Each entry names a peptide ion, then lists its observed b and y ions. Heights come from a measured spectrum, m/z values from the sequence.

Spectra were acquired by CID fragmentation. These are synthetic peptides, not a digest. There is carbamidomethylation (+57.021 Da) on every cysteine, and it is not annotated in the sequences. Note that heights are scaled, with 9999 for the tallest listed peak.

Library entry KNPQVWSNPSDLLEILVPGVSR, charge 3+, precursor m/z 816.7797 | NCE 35
243.15; 34 b2
258.15; 10 y5^2
262.15; 92 y2
284.17; 6 b5^2
340.20; 21 b3
361.22; 53 y3
364.23; 14 y7^2
418.24; 131 y4
420.72; 22 b7^2
420.77; 22 y8^2
468.26; 44 b4
485.29; 36 y9^2
515.29; 7953 y5
526.27; 39 b9^2
567.32; 483 b5
598.37; 75 y11^2
614.36; 6620 y6
627.30; 48 b11^2
683.84; 366 b12^2
699.40; 28 y13^2
727.45; 3979 y7
740.38; 1401 b13^2
747.93; 133 y14^2
753.40; 307 b6
804.90; 1238 b14^2
804.95; 1238 y15^2
840.44; 1265 b7
840.53; 1265 y8
848.47; 157 y16^2
861.45; 3051 b15^2
917.99; 8251 b16^2
941.51; 409 y17^2
954.48; 373 b8
967.52; 9999 b17^2
969.57; 1394 y9
991.04; 35 y18^2
1016.05; 122 b18^2
1044.56; 161 b19^2
1051.53; 25 b9
1082.66; 188 y10
1094.09; 722 b20^2
1103.60; 102 y20^2
1137.61; 103 b21^2
1138.56; 102 b10
1160.62; 31 y21^2
1195.74; 39 y11
1253.59; 33 b11
1310.77; 15 y12
1366.68; 58 b12
1397.80; 28 y13
1479.76; 99 b13
1608.80; 5 b14
1608.90; 5 y15
1721.89; 5 b15
1834.97; 7 b16

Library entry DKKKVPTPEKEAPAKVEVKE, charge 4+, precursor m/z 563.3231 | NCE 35
188.12; 2 y3^2
200.47; 85 b5^3
232.82; 15 b6^3
244.13; 723 b2
244.48; 723 y6^3
250.66; 36 b4^2
252.64; 16 y4^2
266.50; 18 b7^3
268.16; 44 y7^3
276.16; 656 y2
300.20; 139 b5^2
300.51; 139 y8^3
302.17; 582 y5^2
324.19; 65 y9^3
341.87; 738 b9^3
348.72; 128 b6^2
366.22; 361 y6^2
367.20; 171 y10^3
372.22; 451 b3
375.22; 2092 y3
384.56; 42 b10^3
399.25; 1672 b7^2
401.74; 45 y7^2
409.90; 225 y11^3
447.77; 247 b8^2
450.26; 1278 y8^2
451.26; 294 b12^3
452.92; 142 y12^3
483.61; 371 b13^3
485.78; 9999 y9^2
500.32; 545 b4
504.27; 1452 y4
507.29; 469 b14^3
512.30; 1084 b9^2
518.95; 314 y14^3
550.30; 4567 y10^2
551.30; 1900 y15^3
576.34; 440 b10^2
584.32; 1217 y16^3
599.39; 1218 b5
603.33; 2469 y5
614.35; 2400 y11^2
626.02; 4209 b17^3
627.02; 3715 y17^3
640.86; 2597 b11^2
659.05; 1559 b18^3
669.72; 6967 y18^3
676.38; 1929 b12^2
678.87; 612 y12^2
696.44; 1866 b6
712.42; 190 y19^3
727.40; 6723 y13^2
731.43; 750 y6
760.43; 2103 b14^2
777.92; 470 y14^2
797.49; 778 b7
802.47; 768 y7
824.48; 1522 b15^2
826.45; 2369 y15^2
874.01; 314 b16^2
875.98; 660 y16^2
894.54; 57 b8
899.52; 606 y8
938.53; 231 b17^2
940.03; 520 y17^2
970.56; 278 y9
988.06; 1045 b18^2
1004.08; 3 y18^2
1023.58; 123 b9
1068.13; 8 y19^2
1099.60; 133 y10
1151.68; 7 b10
1227.69; 29 y11
1280.72; 4 b11
1351.76; 34 b12
1453.79; 4 y13

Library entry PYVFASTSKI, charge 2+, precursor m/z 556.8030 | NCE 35
260.20; 412 y2
261.12; 5639 b2
268.16; 9 y5^2
347.23; 455 y3
360.19; 3571 b3
377.21; 15 y7^2
448.28; 669 y4
491.26; 831 b9^2
507.26; 1321 b4
508.28; 367 y9^2
535.31; 2315 y5
578.30; 1695 b5
606.35; 2763 y6
665.33; 1843 b6
753.41; 8559 y7
766.38; 255 b7
852.48; 9999 y8
853.41; 4462 b8
981.50; 1295 b9
1015.55; 1438 y9

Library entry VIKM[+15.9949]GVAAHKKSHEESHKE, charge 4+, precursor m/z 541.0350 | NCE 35
171.13; 32 b3^2
207.11; 22 y3^2
213.16; 403 b2
250.63; 24 y4^2
273.16; 11 b5^2
276.16; 711 y2
299.14; 75 y7^3
308.51; 81 b9^3
315.15; 36 y5^2
322.69; 59 b6^2
328.15; 8 y8^3
341.25; 129 b3
351.21; 54 b10^3
358.21; 40 b7^2
370.84; 187 y9^3
379.67; 330 y6^2
393.91; 74 b11^3
413.21; 238 y3
413.54; 238 y10^3
448.20; 237 y7^2
459.23; 367 y11^3
462.26; 75 b9^2
468.60; 586 b13^3
482.91; 737 y12^3
488.29; 4157 b4
491.71; 942 y8^2
500.25; 2048 y4
506.59; 1078 y13^3
511.62; 2325 b14^3
545.31; 29 b5
554.63; 547 b15^3
555.76; 362 y9^2
558.62; 1553 y15^3
590.36; 917 b11^2
607.63; 2519 y16^3
619.81; 1579 y10^2
629.29; 4301 y5
629.33; 4301 b17^3
633.87; 941 b12^2
650.33; 9999 y17^3
672.03; 1752 b18^3
688.34; 1859 y11^2
702.40; 1164 b13^2
715.42; 184 b7
723.86; 236 y12^2
758.33; 378 y6
759.38; 876 y13^2
786.45; 185 b8
808.91; 60 y14^2
831.44; 125 b15^2
837.42; 784 y15^2
874.96; 17 b16^2
895.39; 20 y7
910.94; 443 y16^2
923.51; 30 b9
943.49; 46 b17^2
982.42; 87 y8
1007.54; 10 b18^2
1051.61; 12 b10
1110.52; 55 y9

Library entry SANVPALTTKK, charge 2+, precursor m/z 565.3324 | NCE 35
159.08; 15 b2
273.12; 1437 b3
275.21; 42 y2
331.22; 12 y6^2
372.19; 1451 b4
376.26; 114 y3
379.74; 157 y7^2
429.28; 70 y8^2
469.24; 61 b5
477.30; 409 y4
486.30; 1095 y9^2
492.28; 4 b10^2
521.82; 157 y10^2
540.28; 39 b6
590.39; 116 y5
653.36; 112 b7
661.42; 179 y6
754.41; 62 b8
758.48; 9999 y7
855.46; 42 b9
857.55; 596 y8
971.59; 378 y9
983.55; 83 b10

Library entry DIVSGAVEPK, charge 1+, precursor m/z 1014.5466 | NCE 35
328.19; 325 b3
373.21; 1119 y3
415.22; 615 b4
472.24; 3071 b5
472.28; 3071 y4
543.28; 9999 b6
543.31; 9999 y5
600.34; 1994 y6
642.35; 6064 b7
687.37; 4248 y7
771.39; 9408 b8
786.44; 2303 y8
868.44; 358 b9
899.52; 6586 y9